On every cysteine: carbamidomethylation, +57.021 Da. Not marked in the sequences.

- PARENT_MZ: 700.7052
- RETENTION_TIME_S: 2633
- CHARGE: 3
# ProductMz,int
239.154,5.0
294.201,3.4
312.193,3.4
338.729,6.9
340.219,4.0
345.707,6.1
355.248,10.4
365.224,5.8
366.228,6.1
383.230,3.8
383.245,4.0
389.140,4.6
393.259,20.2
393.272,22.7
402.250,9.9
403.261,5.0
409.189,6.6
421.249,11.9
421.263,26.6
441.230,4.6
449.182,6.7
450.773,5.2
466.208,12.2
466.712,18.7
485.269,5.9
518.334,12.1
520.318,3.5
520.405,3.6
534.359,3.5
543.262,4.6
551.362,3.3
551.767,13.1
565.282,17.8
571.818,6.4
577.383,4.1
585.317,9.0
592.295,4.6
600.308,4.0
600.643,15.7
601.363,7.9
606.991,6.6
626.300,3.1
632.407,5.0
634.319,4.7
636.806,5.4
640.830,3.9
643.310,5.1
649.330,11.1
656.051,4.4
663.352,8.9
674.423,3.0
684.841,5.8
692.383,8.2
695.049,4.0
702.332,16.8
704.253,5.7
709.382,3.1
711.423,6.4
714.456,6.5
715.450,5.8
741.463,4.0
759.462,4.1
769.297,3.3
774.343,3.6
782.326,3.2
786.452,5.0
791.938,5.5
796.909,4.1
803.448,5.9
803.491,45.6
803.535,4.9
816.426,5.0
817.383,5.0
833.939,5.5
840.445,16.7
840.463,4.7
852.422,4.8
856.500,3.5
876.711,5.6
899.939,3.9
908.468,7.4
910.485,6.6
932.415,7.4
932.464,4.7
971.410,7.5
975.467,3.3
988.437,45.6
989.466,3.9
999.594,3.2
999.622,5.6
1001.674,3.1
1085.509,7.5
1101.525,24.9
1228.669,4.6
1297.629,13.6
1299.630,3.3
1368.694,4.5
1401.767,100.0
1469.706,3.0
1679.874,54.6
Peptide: LGIHPLTAPVLGNDHNEFR
Chance of being right: 99%
Modified residues: none
Formula: C94H146N28O27
Monoisotopic mass: 2099.0912 Da
Share of listed intensity explained: 37%
Backbone bonds with an ion: 11 of 18
Precursor neutral mass: 2099.094 Da
What each peak is: y15+ = 1679.874; b8+ = 803.491; y8+ = 988.437; y9+ = 1101.525; y4+ = 565.282; y5+ = 702.332; y15++ = 840.445; y11+ = 1297.629; y7++ = 466.208; b4+ = 421.249; y11++ = 649.330; b8++ = 402.250; y8-NH3+ = 971.410; y6++ = 409.189; y12++ = 684.841; b9++ = 450.773; b16-H2O++ = 816.426; y6+ = 817.383; y10-NH3++ = 592.295; y12+ = 1368.694; p-NH3+++ = 695.049; y16-H2O++ = 899.939; int. PLT = 312.193; b10+ = 999.594; y13+ = 1469.706

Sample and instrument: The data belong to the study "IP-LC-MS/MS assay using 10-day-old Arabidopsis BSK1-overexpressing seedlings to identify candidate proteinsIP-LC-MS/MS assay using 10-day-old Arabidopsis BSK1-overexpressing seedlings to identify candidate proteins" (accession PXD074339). The biological source of the sample is Arabidopsis thaliana. Seedling proteins extracted in sucrose/Tris buffer, anti-GFP magnetic bead immunoprecipitation, DTT reduction, iodoacetamide alkylation, trypsin digestion; Easy-nLC 1200 coupled to timsTOF Pro LC-MS/MS. The protein sample was treated with trypsin for digestion. Peptides were fragmented with CID and the spectra were recorded on timsTOF Pro.